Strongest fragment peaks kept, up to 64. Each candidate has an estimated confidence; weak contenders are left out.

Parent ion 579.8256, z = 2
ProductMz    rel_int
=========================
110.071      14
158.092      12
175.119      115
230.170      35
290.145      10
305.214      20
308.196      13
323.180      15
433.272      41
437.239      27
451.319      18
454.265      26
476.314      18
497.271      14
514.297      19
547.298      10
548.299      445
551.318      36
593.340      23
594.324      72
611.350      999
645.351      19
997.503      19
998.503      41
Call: (tmtpro)-QDPPIER
Confidence: probable, 95%
Alternatives: none
Modified residues: a TMTpro tag on the N-terminus
Chemical formula: C44[13C]7H84N12[15N]2O16
Theoretical neutral mass: 1157.6365 Da
Explained intensity: 88%
Cleavages seen: 4 of 6
Stretches of unproven order: P4-E6
Peak identities: {"158.092": "y1-NH3", "175.119": "y1", "305.214": "tag ion", "308.196": "PPI internal", "433.272": "b1", "437.239": "PPIE internal", "497.271": "y4-NH3", "514.297": "y4", "548.299": "b2", "593.340": "y5-H2O", "594.324": "y5-NH3", "611.350": "y5", "645.351": "b3"}

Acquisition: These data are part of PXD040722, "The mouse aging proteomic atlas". Source species: Mus musculus. Recorded for this sample: strain: C57BL/6J; genotype: wild type; mixed in run: ages 6, 15, 24 and 30 months. Protease used: trypsin. Instrument | Orbitrap Fusion Lumos.